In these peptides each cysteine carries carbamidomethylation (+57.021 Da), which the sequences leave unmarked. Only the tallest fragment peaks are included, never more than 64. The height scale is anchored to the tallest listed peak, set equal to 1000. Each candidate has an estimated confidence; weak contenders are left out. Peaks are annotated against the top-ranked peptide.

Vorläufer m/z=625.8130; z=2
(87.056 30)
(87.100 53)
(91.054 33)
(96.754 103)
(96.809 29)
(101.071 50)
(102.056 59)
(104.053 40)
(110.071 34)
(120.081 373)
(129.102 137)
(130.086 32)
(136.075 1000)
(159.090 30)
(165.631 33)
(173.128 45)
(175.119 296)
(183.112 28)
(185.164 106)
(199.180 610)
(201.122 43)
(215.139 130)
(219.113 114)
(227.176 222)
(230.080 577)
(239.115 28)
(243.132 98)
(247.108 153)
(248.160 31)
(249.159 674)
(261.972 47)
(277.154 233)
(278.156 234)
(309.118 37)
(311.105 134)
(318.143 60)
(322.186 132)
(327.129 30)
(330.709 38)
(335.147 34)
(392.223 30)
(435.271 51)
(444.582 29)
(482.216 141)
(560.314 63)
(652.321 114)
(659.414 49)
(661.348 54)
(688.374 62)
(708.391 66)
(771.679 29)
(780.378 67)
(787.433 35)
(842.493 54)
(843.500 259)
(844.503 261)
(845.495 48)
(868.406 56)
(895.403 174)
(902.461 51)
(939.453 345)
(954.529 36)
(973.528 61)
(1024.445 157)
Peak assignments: 175.12 (y1 +R) | 335.15 (y2 +C) | 482.22 (y3 +F) | 652.32 (y5 +GL) | 780.38 (y6 +Q) | 895.40 (y7 +D) | 1024.45 (y8 +E) | 227.18 (b2 +LL) | 199.18 (a2) | 101.07 (imm. Q) | 102.06 (imm. E) | 120.08 (imm. F)
Putative peptide: LLEDQGLFCR, probability 0.99
Chemical formula: C54H87N15O17S; Calculated monoisotopic mass: 1249.6125 Da; Matched intensity: 27%; Bond coverage: 7 of 9; Source protein: Methyltransferase domain-containing protein (TRIADDRAFT_61335, B3SAP8); Precursor neutral mass: 1249.611 Da; Residues whose order the peaks leave open: G6-L7

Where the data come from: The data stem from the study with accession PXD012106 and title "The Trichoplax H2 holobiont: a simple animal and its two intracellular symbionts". The sample was taken from Trichoplax sp. H2. Recorded for this sample: material: whole animals. The proteins underwent trypsin digestion. Mass spectrometer Q Exactive, fragmentation HCD.